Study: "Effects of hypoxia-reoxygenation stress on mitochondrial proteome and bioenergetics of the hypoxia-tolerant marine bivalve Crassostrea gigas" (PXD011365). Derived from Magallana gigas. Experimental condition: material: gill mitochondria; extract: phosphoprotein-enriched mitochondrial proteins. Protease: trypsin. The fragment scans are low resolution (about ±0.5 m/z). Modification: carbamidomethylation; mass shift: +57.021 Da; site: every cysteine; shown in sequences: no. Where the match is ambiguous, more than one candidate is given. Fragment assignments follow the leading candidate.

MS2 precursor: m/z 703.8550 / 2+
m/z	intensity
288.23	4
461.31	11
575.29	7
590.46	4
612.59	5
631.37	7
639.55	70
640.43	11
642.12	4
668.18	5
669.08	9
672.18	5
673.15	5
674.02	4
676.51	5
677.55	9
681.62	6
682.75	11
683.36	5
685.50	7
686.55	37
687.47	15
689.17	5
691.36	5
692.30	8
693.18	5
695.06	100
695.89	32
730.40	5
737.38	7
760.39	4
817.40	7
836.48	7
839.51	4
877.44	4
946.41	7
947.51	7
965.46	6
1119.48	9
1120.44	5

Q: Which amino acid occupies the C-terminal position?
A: R, that is, arginine.

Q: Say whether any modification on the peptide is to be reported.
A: Negative.

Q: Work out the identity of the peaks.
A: 461.31 is y4, 737.38 is y6, 836.48 is y7, 965.46 is y8, 639.55 is y11^2+, 817.40 is b7, 946.41 is b8, 695.06 is precursor-H2O^2+

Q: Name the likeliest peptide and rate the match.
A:
#1 EGVREVFENATR	99%